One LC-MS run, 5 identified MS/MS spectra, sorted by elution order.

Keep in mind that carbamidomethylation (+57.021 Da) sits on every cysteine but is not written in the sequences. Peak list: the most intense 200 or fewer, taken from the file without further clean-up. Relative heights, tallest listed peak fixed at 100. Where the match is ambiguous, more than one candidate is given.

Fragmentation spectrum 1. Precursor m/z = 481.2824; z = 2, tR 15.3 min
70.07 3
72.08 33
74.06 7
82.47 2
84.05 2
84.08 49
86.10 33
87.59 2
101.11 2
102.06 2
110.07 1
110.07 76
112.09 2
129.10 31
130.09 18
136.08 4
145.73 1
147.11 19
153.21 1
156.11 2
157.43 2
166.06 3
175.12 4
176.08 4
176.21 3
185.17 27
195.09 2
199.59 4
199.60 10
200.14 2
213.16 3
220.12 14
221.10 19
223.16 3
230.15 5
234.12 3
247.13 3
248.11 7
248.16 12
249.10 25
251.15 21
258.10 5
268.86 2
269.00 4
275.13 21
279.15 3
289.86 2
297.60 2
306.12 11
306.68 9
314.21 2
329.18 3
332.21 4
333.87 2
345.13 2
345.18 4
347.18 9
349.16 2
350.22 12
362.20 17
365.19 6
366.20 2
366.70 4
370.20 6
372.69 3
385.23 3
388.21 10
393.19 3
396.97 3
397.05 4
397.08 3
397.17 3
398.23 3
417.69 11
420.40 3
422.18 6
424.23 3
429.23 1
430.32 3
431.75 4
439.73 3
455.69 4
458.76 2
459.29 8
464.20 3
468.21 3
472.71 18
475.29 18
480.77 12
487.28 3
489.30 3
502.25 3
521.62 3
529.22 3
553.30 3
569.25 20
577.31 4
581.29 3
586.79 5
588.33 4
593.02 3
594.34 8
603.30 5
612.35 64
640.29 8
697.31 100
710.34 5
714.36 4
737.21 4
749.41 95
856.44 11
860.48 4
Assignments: y6 at 749.41, immonium H at 110.07, y5 at 612.35, immonium K-NH3 at 84.08, immonium L/I at 86.10, immonium V at 72.08, y1-H2O at 129.10, a2 at 185.17, LH internal at 251.15, HH internal at 275.13, y1 at 147.11, y1-NH3 at 130.09, y4 at 475.29, y3 at 362.20, b3 at 350.22, y2 at 248.16, LHH internal at 388.21, y5 2+ at 306.68, y5-H2O at 594.34, a4 at 459.29, immonium T at 74.06, HLN internal at 365.19, y2-H2O at 230.15, b3-H2O at 332.21, y7 2+ at 431.75, y3-NH3 at 345.18, b4 at 487.28, HH-CO internal at 247.13, HHLN internal at 502.25, b2 at 213.16, LH-CO internal at 223.16, LNT internal at 329.18, y6-H2O 2+ at 366.20, immonium K at 101.11
Candidate: VLHHLNTK (firm, 99%)
Molecular formula: C43H72N14O11
Precursor error: -0.3 ppm
Observed mass: 960.550 Da
Order not shown by the fragments: none

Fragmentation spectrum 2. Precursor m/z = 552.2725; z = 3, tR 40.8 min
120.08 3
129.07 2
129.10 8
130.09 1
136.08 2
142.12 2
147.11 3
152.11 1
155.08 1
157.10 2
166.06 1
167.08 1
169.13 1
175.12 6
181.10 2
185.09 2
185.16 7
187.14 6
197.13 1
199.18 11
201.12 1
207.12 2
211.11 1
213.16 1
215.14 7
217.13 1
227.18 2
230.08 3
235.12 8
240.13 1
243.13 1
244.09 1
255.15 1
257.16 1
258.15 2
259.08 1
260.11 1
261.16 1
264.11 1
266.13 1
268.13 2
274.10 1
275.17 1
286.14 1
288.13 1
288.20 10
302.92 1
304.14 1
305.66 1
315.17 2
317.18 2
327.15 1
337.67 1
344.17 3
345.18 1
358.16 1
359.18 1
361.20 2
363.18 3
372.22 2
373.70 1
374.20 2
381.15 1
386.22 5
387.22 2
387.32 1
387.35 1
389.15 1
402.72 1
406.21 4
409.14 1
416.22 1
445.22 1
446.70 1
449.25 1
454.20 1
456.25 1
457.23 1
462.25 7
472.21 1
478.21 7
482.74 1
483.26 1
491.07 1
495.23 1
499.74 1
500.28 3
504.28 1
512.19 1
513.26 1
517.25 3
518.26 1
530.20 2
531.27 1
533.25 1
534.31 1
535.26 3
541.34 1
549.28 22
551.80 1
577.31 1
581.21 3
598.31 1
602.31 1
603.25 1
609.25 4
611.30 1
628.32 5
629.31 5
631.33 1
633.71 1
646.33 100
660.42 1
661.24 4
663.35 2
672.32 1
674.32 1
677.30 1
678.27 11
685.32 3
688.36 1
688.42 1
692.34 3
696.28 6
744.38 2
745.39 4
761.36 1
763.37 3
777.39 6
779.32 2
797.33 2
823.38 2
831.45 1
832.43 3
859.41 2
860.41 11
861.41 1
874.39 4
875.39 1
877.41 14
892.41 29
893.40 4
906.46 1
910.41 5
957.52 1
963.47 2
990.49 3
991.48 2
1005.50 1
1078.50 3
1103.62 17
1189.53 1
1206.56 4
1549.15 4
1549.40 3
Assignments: y5 at 646.33, y4 at 549.28, PH internal at 235.12, PHQD internal at 478.21, b2 at 215.14, y3 at 462.25, a2 at 187.14, PHQDMS internal at 696.28, y1 at 175.12, b8 at 910.41, y5-H2O at 628.32, y5-NH3 at 629.31, y10 at 1206.56, PHQDM internal at 609.25, y9 at 1078.50, PHQ internal at 363.18, y7 at 832.43, b6 at 692.34, y2-NH3 at 344.17, b7 at 823.38, PST-H2O internal at 268.13, y8 at 963.47, PS internal at 185.09, PH-CO internal at 207.12, y2 at 361.20, PS-CO internal at 157.10, HQ internal at 266.13, b4 at 449.25, PST internal at 286.14, HQD internal at 381.15, y4-H2O at 531.27, HQDM internal at 512.19, b2-H2O at 197.13, y10-NH3 at 1189.53, b5 at 577.31, y11 2+ at 672.32, PS-H2O internal at 167.08, TW internal at 288.13, y3-NH3 at 445.22, b6-H2O at 674.32, b8-H2O 2+ at 446.70, QD internal at 244.09, b6-H2O 2+ at 337.67, y2-NH3 isotope at 345.18
Candidate: LTPHQDMSVPSTWR (firm, 99%)
Molecular formula: C72H111N21O22S
Precursor error: +1.4 ppm
Observed mass: 1653.796 Da
Order not shown by the fragments: L1-T2
Likely co-fragmented peptide: LLNDIEMQK, 2+, precursor 552.29. Ions: y1 at 147.11, b2 at 227.18, y2 at 275.17, y3 at 406.21, b4 at 456.25, y4 at 535.26, y6 at 763.37, y7 at 877.41, y8 at 990.49

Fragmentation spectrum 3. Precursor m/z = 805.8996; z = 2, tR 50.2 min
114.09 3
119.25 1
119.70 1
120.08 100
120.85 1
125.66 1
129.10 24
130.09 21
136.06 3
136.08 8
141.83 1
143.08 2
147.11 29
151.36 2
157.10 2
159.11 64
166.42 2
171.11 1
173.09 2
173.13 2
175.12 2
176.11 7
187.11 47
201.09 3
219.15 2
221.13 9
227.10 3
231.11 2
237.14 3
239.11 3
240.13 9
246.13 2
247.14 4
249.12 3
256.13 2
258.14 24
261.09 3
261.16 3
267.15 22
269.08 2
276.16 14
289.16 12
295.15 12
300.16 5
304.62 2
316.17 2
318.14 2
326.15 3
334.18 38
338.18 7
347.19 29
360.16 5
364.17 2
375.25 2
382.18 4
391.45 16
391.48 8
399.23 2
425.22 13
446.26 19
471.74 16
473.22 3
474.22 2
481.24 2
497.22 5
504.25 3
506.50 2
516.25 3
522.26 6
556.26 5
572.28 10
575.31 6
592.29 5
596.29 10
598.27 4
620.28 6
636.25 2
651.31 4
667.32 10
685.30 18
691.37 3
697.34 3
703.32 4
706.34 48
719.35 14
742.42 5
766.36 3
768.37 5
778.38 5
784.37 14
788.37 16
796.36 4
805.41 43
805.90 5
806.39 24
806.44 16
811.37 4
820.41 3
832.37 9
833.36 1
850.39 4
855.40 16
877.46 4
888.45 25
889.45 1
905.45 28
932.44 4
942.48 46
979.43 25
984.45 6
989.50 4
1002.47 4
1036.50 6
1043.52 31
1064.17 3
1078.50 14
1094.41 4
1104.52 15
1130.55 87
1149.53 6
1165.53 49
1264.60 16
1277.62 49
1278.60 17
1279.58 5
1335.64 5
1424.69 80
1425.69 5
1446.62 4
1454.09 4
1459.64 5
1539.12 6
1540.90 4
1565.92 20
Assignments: immonium F at 120.08, y10 at 1130.55, y12 at 1424.69, a2 at 159.11, b10 at 1165.53, y11 at 1277.62, y6 at 706.34, b2 at 187.11, y8 at 942.48, b3 at 334.18, y9 at 1043.52, y3 at 347.19, y1 at 147.11, b8 at 905.45, y1-H2O at 129.10, y2-H2O at 258.14, FF-CO internal at 267.15, y1-NH3 at 130.09, y4 at 446.26, b11 at 1264.60, y8 2+ at 471.74, b7-H2O at 788.37, y2 at 276.16, STHV internal at 425.22, FF internal at 295.15, THV internal at 338.18, y5 at 575.31, b9 at 1036.50, y9 2+ at 522.26, VME internal at 360.16, EVA internal at 300.16, prec 2+ at 805.90, HVME internal at 497.22, y12 isotope at 1425.69, b12 at 1335.64, b6-H2O at 651.31, VF internal at 247.14, a8 at 877.46, FFS internal at 382.18, AE internal at 201.09, STH internal at 326.15, HV internal at 237.14, FSTH internal at 473.22, TH internal at 239.11, ME internal at 261.09, FFS-H2O internal at 364.17, b4 at 481.24, VF-CO internal at 219.15, b3-H2O at 316.17, VM internal at 231.11, FSTH internal isotope at 474.22, AE-CO internal at 173.09, VA internal at 171.11
Candidate: SVFFSTHVMEVAEK (firm, 99%)
Molecular formula: C73H111N17O22S
Precursor error: +2.2 ppm
Observed mass: 1609.785 Da
Order not shown by the fragments: S1-V2, H7-V8

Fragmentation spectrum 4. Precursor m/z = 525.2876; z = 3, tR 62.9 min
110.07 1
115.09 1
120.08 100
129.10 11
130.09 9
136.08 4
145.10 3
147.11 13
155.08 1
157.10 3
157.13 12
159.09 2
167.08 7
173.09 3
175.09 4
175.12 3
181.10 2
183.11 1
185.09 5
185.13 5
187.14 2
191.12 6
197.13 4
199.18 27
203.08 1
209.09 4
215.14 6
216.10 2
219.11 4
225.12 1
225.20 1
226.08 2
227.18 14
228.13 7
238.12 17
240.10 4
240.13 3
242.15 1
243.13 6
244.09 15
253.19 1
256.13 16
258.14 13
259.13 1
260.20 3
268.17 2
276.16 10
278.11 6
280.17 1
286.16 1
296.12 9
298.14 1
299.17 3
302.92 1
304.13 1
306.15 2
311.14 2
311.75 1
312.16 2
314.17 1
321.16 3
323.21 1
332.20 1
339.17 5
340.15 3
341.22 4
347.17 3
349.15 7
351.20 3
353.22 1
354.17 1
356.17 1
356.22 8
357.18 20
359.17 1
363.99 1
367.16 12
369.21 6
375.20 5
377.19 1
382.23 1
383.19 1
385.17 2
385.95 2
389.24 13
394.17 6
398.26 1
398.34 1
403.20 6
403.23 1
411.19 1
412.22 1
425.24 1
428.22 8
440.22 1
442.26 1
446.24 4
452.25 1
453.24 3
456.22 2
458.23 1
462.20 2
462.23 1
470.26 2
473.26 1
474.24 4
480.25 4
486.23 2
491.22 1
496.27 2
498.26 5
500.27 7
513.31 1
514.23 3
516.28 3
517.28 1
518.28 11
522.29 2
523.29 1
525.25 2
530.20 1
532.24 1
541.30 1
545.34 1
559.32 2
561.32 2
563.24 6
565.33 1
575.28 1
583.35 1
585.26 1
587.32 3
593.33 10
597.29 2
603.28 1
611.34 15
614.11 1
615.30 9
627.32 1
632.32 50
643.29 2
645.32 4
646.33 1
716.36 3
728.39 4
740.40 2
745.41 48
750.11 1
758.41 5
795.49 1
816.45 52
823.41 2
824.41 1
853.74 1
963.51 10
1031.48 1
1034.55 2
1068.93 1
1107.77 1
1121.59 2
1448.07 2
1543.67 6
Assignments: immonium F at 120.08, y7 at 816.45, y5 at 632.32, y6 at 745.41, a2 at 199.18, LNE internal at 357.18, PSA-H2O internal at 238.12, PSA internal at 256.13, b6 at 611.34, NE internal at 244.09, b2 at 227.18, y3 at 389.24, y1 at 147.11, y2-H2O at 258.14, AL-CO internal at 157.13, y1-H2O at 129.10, y4 at 518.28, y8 at 963.51, b6-H2O at 593.33, y2 at 276.16, y1-NH3 at 130.09, y5-NH3 at 615.30, b3 at 356.22, ALNE internal at 428.22, PS-H2O internal at 167.08, y4-H2O at 500.27, LN internal at 228.13, AF-CO internal at 191.12, IE-CO internal at 215.14, IE internal at 243.13, PSAF internal at 403.20, PS internal at 185.09, b7 at 758.41, LNE-H2O internal at 339.17, AL internal at 185.13, PSAFA internal at 474.24, AF internal at 219.11, y6-NH3 at 728.39, FALN internal at 446.24, PSAFAL internal at 587.32, ALN internal at 299.17, PS-CO internal at 157.10, LNEL internal at 470.26, NE-CO internal at 216.10, y10 at 1121.59, b5-H2O at 522.29, EPSA internal at 385.17, NE-H2O internal at 226.08, SAF internal at 306.15, b7-H2O at 740.40, y9 at 1034.55, IE-H2O internal at 225.12, y2-NH3 at 259.13, a6 at 583.35, FAL internal at 332.20, y8-H2O 2+ at 473.26, b5-H2O isotope at 523.29
Candidate: IIEPSAFALNELEK (firm, 99%)
Molecular formula: C72H116N16O23
Precursor error: +0.7 ppm
Observed mass: 1572.841 Da
Order not shown by the fragments: none

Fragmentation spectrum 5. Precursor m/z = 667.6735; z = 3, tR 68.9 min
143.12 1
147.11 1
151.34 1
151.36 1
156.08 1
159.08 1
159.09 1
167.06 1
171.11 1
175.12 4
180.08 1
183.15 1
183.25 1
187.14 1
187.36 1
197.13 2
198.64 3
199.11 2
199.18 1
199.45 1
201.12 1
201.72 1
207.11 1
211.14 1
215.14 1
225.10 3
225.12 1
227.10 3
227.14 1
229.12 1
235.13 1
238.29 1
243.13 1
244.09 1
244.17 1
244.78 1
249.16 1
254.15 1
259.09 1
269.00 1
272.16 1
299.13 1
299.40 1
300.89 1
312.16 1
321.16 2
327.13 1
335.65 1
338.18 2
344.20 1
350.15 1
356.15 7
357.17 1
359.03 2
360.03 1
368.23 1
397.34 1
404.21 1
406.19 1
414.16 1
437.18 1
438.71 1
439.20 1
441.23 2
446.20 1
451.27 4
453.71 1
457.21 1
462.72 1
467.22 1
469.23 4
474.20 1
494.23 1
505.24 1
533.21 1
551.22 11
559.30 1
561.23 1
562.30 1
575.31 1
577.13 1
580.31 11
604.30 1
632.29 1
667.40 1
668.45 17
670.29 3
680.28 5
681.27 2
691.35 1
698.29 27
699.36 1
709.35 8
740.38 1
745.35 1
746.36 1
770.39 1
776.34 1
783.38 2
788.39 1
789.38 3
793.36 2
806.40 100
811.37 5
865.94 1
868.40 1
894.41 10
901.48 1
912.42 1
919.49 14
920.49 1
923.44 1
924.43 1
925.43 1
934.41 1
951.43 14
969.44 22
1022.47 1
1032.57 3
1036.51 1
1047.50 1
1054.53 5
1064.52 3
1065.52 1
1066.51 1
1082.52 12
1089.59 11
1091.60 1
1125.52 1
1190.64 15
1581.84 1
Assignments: y6 at 806.40, b6 at 698.29, b9 at 969.44, y10 at 1190.64, b9-H2O at 951.43, y7 at 919.49, b10 at 1082.52, y4 at 580.31, y9 at 1089.59, b5 at 551.22, b8-H2O at 894.41, y5 at 709.35, PEE internal at 356.15, b7 at 811.37, b6-H2O at 680.28, a10 at 1054.53, y1 at 175.12, y3 at 451.27, LPEE internal at 469.23, b10-H2O at 1064.52, a6 at 670.29, y6-NH3 at 789.38, y8 at 1032.57, b2 at 225.10, PE internal at 227.10, y2-NH3 at 321.16, PE-CO internal at 199.11, LT-H2O internal at 197.13, y2 at 338.18, b7-H2O at 793.36, a7 at 783.38, y7 isotope at 920.49, LT internal at 215.14, PDNF internal at 474.20, PDN internal at 327.13, LTG internal at 272.16, GL-CO internal at 143.12, b5-H2O at 533.21, b8 at 912.42, LT-CO internal at 187.14, TG internal at 159.08, y6-H2O at 788.39, b4 at 437.18, y7-H2O at 901.48, PEEIY internal at 632.29, y4-H2O at 562.30, EI internal at 243.13, EE internal at 259.09, b7 2+ at 406.19, y5-H2O at 691.35, GL internal at 171.11, LP-CO internal at 183.15, SPDN internal at 414.16, LTG-H2O internal at 254.15, EI-H2O internal at 225.12, LP internal at 211.14, b10-H2O isotope at 1065.52
Candidate: HSPDNFLTGLLPEEIYR (firm, 99%)
Molecular formula: C91H137N23O28
Precursor error: -0.8 ppm
Observed mass: 1999.999 Da
Order not shown by the fragments: H1-S2, P3-D4

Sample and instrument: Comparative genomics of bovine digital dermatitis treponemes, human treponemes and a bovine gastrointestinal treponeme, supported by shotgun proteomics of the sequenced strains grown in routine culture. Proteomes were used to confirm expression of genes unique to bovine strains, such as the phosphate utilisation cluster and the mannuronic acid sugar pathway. Conditions of this sample: organism: Treponema phagedenis; material: cell pellet. Protein digestion was performed with trypsin. Mass spectrometer: Q Exactive.